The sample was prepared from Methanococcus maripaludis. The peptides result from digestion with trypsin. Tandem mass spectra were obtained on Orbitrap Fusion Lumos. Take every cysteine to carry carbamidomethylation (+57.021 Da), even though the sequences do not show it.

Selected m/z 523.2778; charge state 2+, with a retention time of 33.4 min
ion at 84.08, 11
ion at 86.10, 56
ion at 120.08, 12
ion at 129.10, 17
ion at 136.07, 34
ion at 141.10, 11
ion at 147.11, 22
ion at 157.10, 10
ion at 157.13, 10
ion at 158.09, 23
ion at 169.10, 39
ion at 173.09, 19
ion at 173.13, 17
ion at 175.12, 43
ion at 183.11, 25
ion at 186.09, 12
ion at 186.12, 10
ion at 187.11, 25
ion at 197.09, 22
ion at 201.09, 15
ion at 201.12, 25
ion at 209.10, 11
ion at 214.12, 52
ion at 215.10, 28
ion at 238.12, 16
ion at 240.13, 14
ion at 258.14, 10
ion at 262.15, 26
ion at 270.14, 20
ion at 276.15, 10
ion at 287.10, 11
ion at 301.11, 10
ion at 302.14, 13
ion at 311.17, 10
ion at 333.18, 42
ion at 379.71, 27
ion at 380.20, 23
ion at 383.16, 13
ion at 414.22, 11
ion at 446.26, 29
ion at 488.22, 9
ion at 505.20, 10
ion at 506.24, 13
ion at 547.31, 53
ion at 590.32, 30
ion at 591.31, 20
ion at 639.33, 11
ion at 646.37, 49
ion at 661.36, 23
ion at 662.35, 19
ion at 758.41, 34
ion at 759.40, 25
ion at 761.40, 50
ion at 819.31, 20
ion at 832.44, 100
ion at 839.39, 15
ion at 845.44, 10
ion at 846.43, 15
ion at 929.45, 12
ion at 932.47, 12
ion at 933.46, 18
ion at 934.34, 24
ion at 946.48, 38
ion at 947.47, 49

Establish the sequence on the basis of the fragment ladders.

At charge 2+, a precursor m/z of 523.2778 gives a neutral mass of 1044.541 Da.

In the y series, reading runs from the C-terminus and begins at water plus a proton (19.018):
y1 147.11: +128.09 = K
y2 276.15: +129.04 = E
y3 333.18: +57.03 = G
y4 446.26: +113.08 = L/I
y5 547.31: +101.05 = T
y6 646.37: +99.06 = V
y7 761.40: +115.03 = D
y8 832.44: +71.04 = A
y9 946.48: +114.04 = N
MH+ exceeds the last y ion by 99.07, corresponding to V

The match is VNADVTLGEK (calculated mass 1044.545 Da). These steps cannot tell L from I.

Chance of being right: 99%
Annotated peaks: 147.11 y1 +K | 276.15 y2 +E | 333.18 y3 +G | 446.26 y4 +L | 547.31 y5 +T | 646.37 y6 +V | 761.40 y7 +D | 832.44 y8 +A | 946.48 y9 +N | 214.12 b2 +VN | 129.10 y1-H2O | 258.14 y2-H2O | 929.45 y9-NH3 | 197.09 b2-NH3 | 383.16 b4-NH3 | 186.12 a2 | 301.11 internal NAD | 84.08 imm K-NH3 | 86.10 imm L/I